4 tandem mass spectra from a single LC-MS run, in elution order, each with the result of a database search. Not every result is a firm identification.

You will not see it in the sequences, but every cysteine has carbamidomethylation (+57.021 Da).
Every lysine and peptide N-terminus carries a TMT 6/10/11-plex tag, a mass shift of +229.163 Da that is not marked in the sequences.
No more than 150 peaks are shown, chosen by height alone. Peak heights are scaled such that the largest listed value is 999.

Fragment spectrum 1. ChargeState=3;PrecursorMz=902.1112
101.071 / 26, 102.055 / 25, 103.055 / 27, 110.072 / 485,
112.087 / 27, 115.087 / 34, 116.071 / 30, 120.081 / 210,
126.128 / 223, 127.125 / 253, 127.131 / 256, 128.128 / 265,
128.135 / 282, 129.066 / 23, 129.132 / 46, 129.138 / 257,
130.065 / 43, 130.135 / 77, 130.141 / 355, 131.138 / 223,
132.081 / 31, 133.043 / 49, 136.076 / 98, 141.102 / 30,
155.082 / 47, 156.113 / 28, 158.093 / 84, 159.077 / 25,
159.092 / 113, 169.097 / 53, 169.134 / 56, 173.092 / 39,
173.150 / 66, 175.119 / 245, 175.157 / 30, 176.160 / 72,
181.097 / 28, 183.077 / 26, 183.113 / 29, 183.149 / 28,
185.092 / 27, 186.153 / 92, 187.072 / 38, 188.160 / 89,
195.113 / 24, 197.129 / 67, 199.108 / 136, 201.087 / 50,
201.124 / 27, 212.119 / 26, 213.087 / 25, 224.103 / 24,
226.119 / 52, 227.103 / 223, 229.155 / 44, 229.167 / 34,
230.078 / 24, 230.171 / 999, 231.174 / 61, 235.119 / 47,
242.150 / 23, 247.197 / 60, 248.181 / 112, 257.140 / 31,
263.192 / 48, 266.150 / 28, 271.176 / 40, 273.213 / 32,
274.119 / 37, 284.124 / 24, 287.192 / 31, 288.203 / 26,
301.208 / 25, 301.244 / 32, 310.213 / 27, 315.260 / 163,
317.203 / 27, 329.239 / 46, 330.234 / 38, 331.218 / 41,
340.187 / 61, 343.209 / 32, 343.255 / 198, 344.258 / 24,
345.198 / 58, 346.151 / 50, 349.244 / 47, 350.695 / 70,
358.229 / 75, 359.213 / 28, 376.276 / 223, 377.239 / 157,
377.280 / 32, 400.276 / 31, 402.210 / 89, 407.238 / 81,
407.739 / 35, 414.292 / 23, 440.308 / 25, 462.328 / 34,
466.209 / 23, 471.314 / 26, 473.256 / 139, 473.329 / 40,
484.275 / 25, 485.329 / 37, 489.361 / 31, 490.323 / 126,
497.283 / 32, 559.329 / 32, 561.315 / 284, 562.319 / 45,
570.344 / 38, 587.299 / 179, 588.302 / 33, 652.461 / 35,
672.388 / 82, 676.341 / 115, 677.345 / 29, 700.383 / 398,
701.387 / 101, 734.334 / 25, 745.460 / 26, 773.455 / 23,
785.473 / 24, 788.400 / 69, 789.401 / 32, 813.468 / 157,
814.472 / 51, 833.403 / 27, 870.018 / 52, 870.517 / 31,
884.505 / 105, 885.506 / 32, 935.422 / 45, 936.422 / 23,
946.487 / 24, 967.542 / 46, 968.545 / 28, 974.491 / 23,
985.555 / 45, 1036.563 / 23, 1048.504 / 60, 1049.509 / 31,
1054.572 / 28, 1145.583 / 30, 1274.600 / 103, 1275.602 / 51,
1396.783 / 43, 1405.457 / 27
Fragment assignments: 175.119 y1 +R, 288.203 y2 +L, 561.315 y4 +SW, 676.341 y5 +D, 935.422 y8 +SGD, 1048.504 y9 +I, 1274.600 y11 +PE, 358.229 b1 +Q, 473.256 b2 +D, 587.299 b3 +N, 700.383 b4 +L, 813.468 b5 +L, 884.505 b6 +A, 985.555 b7 +T, 1145.583 b8 +C, 158.093 y1-NH3, 271.176 y2-NH3, 967.542 b7-H2O, 330.234 a1, 672.388 a4, 785.473 a5, 340.187 int PEI, 101.071 imm. Q, 102.055 imm. E, 110.072 imm. H, 112.087 imm. R-NH3, 120.081 imm. F, 133.043 imm. C(cam), 159.092 imm. W, 230.171 cleaved tag, 126.128 reporter ion, 127.125 reporter ion, 127.131 reporter ion, 128.128 reporter ion, 128.135 reporter ion, 129.132 reporter ion, 129.138 reporter ion, 130.135 reporter ion, 130.141 reporter ion, 131.138 reporter ion, 231.174 cleaved tag 13C, 562.319 y4 13C, 588.302 b3 13C, 677.345 y5 13C, 701.387 b4 13C, 814.472 b5 13C, 885.506 b6 13C, 936.422 y8 13C, 968.545 b7-H2O 13C, 1049.509 y9 13C, 1275.602 y11 13C
What it could be: {"QDNLLATCFHPEISGDDSWLR picked at isotope +1": "confident"}
Formula: C115[13C]4H180N31[15N]O38S | Share of listed intensity explained: 59% | Precursor neutral mass: 2703.312 Da (M+1 peak)

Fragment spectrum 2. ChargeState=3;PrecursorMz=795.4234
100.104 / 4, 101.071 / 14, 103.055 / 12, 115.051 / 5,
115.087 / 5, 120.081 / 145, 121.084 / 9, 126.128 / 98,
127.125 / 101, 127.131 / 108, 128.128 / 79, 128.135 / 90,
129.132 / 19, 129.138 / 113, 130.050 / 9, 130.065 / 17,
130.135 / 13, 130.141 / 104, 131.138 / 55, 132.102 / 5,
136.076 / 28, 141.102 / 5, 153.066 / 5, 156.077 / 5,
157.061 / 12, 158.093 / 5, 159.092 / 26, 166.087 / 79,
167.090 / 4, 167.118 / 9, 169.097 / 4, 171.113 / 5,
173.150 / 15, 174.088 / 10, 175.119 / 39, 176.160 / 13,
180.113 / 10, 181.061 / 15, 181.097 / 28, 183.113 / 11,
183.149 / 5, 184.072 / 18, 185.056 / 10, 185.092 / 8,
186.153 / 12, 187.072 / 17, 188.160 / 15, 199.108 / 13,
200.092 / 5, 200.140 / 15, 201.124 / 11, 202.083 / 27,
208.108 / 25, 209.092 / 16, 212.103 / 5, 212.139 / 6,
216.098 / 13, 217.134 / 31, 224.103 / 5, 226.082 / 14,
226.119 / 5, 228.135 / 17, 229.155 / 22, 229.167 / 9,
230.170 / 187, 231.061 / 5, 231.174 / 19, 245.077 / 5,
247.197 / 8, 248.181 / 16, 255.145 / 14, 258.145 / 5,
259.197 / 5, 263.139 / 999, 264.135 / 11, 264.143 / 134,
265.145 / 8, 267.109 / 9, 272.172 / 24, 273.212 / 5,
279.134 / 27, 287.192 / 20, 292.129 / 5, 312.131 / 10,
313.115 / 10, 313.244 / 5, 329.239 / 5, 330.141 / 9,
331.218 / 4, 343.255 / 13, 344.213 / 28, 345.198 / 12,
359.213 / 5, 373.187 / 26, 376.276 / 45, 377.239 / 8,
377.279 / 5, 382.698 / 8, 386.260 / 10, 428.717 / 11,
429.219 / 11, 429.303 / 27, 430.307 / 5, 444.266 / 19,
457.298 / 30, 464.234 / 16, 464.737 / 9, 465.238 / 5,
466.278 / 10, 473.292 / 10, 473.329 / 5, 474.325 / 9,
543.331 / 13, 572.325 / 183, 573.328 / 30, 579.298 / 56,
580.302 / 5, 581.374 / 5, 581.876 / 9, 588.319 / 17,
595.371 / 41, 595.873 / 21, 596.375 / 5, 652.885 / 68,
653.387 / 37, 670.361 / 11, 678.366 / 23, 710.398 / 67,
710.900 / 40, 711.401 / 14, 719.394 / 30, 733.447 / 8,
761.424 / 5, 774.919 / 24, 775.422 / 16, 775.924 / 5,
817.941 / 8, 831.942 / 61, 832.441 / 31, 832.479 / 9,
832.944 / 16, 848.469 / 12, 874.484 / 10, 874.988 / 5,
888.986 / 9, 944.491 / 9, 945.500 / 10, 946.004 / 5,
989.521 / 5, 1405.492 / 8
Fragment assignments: 175.119 y1 +R, 272.172 y2 +P, 543.331 y5 +SAL, 345.198 b1 +D, 444.266 b2 +V, 670.361 b4 +PE, 158.093 y1-NH3, 255.145 y2-NH3, 230.170 cleaved tag, 126.128 reporter ion, 127.125 reporter ion, 127.131 reporter ion, 128.128 reporter ion, 128.135 reporter ion, 129.132 reporter ion, 129.138 reporter ion, 130.135 reporter ion, 130.141 reporter ion, 131.138 reporter ion, 231.174 cleaved tag 13C
What it could be: {"DVPEGEAASSLVDVAAVSALPR picked at isotope +2": "possible"}
Precursor neutral mass: 2383.248 Da (M+2 peak)

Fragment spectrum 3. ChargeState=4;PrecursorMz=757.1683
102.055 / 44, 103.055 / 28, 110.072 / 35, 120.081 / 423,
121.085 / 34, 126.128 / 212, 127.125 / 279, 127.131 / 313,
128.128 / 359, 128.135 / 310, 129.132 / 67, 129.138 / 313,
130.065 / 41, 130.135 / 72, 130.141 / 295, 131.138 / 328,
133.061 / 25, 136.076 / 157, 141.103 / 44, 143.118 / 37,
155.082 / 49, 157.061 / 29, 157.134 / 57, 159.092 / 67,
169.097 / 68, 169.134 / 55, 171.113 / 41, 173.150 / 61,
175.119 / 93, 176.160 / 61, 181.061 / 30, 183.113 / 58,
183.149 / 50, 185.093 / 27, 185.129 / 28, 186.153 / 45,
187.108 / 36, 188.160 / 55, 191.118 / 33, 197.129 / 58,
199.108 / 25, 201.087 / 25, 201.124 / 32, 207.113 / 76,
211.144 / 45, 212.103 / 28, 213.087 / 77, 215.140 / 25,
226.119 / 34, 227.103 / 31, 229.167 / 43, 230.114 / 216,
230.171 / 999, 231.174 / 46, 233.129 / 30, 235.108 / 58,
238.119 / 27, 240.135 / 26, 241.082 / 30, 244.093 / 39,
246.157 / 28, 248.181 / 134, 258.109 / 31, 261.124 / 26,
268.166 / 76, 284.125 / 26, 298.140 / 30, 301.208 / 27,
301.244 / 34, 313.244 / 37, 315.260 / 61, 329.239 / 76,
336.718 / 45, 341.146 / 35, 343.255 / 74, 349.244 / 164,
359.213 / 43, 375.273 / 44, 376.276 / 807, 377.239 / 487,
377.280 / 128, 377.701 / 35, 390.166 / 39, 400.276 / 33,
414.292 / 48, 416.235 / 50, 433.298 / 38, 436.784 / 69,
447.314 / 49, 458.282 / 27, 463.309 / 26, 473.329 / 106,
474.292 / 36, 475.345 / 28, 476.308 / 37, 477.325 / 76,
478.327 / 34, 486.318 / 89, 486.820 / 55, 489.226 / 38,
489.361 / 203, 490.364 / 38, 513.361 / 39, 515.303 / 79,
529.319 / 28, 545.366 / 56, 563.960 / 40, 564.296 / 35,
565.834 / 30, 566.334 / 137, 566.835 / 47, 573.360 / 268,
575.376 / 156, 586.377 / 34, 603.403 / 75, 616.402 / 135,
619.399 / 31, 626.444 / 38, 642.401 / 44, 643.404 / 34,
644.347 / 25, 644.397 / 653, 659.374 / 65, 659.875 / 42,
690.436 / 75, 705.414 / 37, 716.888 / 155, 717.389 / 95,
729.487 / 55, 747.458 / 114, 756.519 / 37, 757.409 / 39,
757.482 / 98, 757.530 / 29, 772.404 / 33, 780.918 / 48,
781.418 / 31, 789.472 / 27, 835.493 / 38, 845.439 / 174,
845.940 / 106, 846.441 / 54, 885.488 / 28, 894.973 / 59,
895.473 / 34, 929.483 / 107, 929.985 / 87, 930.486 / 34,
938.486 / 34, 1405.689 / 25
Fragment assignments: 376.276 y1 +K, 489.361 y2 +L, 603.403 y3 +N, 690.436 y4 +S, 747.458 y5 +G, 329.239 b1 +V, 400.276 b2 +A, 515.303 b3 +D, 436.784 b4++ +K, 486.318 b5++ +V, 566.334 b6++ +C, 659.374 b7++ +W, 716.888 b8++ +D, 780.918 b9++ +Q, 845.439 b10++ +E, 894.973 b11++ +V, 938.486 b12++ +S, 586.377 y3-NH3, 336.718 y4-H2O++, 772.404 b9-NH3++, 929.483 b12-H2O++, 301.244 a1, 102.055 imm. E, 120.081 imm. F, 159.092 imm. W, 230.171 cleaved tag, 126.128 reporter ion, 127.125 reporter ion, 127.131 reporter ion, 128.128 reporter ion, 128.135 reporter ion, 129.132 reporter ion, 129.138 reporter ion, 130.135 reporter ion, 130.141 reporter ion, 131.138 reporter ion, 121.085 imm. F 13C, 231.174 cleaved tag 13C, 377.280 y1 13C, 486.820 b5++ 13C, 490.364 y2 13C, 566.835 b6++ 13C, 659.875 b7++ 13C, 717.389 b8++ 13C, 781.418 b9++ 13C, 845.940 b10++ 13C, 846.441 b10++ 13C2, 895.473 b11++ 13C, 929.985 b12-H2O++ 13C, 930.486 b12-H2O++ 13C2
What it could be: {"VADKVCWDQEVSFAAIGSNLK picked at isotope +1": "confident"}
Formula: C127[13C]12H221N30[15N]3O39S | Share of listed intensity explained: 55% | Precursor neutral mass: 3024.644 Da (M+1 peak)

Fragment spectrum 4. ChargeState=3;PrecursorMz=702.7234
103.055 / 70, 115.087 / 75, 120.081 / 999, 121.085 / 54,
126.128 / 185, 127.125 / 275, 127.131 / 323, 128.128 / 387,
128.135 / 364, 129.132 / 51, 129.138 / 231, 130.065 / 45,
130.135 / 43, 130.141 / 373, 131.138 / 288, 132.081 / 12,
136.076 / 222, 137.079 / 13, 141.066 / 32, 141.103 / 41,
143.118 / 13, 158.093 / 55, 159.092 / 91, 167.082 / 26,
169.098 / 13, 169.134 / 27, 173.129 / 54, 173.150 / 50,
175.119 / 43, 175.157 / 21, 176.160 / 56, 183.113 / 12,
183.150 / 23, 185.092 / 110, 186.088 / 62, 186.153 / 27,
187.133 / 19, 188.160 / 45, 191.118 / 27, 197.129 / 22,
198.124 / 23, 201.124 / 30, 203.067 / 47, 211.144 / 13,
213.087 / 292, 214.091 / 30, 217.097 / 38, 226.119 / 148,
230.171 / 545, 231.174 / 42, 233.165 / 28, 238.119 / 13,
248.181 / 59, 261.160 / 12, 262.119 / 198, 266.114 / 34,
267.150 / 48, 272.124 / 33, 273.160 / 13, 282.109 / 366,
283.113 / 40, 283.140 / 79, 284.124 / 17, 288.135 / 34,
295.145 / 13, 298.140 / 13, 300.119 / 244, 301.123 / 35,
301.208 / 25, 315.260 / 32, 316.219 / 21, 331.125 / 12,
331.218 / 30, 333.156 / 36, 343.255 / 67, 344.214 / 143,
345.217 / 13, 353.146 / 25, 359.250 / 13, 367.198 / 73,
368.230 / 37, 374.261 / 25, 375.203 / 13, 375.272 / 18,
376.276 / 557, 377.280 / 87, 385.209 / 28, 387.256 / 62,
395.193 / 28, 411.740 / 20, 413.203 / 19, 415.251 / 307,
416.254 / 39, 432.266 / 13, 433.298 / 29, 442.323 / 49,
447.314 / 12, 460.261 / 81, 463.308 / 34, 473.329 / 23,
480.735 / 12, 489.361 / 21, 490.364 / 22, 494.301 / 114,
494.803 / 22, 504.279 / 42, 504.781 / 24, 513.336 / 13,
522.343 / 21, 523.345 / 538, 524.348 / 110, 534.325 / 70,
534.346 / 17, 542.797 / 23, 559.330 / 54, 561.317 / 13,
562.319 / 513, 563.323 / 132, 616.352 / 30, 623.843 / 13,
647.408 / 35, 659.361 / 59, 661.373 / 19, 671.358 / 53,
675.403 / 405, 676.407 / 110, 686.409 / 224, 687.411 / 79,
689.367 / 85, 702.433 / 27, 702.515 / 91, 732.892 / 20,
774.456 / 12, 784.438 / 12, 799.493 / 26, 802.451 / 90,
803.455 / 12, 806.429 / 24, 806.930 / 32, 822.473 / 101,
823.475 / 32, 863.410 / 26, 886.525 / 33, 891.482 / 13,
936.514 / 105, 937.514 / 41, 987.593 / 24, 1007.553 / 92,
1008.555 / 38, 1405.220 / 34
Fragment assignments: 376.276 y1 +K, 523.345 y2 +F, 686.409 y3 +Y, 799.493 y4 +L, 886.525 y5 +S, 344.214 b1 +N, 415.251 b2 +A, 562.319 b3 +F, 675.403 b4 +I, 822.473 b5 +F, 936.514 b6 +N, 1007.553 b7 +A, 359.250 y1-NH3, 316.219 a1, 387.256 a2, 534.325 a3, 647.408 a4, 141.103 int AP-CO, 158.093 int NA-CO, 169.098 int AP, 173.129 int SL-CO, 183.113 int SL-H2O, 185.092 int PD-CO, 186.088 int NA, 201.124 int SL, 203.067 int DS, 213.087 int PD, 233.165 int FI-CO, 261.160 int FI, 262.119 int FN, 282.109 int PDS-H2O, 283.140 int NAP, 284.124 int APD, 300.119 int PDS, 333.156 int FNA, 375.203 int IFN, 413.203 int PDSL, 120.081 imm. F, 136.076 imm. Y, 230.171 cleaved tag, 126.128 reporter ion, 127.125 reporter ion, 127.131 reporter ion, 128.128 reporter ion, 128.135 reporter ion, 129.132 reporter ion, 129.138 reporter ion, 130.135 reporter ion, 130.141 reporter ion, 131.138 reporter ion, 121.085 imm. F 13C, 137.079 imm. Y 13C, 214.091 int PD 13C, 231.174 cleaved tag 13C, 283.113 int PDS-H2O 13C, 301.123 int PDS 13C, 345.217 b1 13C, 377.280 y1 13C, 416.254 b2 13C, 524.348 y2 13C, 563.323 b3 13C, 676.407 b4 13C, 687.411 y3 13C, 823.475 b5 13C, 937.514 b6 13C, 1008.555 b7 13C
What it could be: {"NAFIFNAPDSLYFK picked at isotope +1": "confident"}
Formula: C96[13C]8H151N19[15N]2O25 | Share of listed intensity explained: 78% | Precursor neutral mass: 2105.148 Da (M+1 peak)

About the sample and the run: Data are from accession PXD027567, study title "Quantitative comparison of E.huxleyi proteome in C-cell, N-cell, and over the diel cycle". Species: Emiliania huxleyi. Cleavage enzyme: trypsin. Mass spectrometer Q Exactive HF, fragmentation HCD.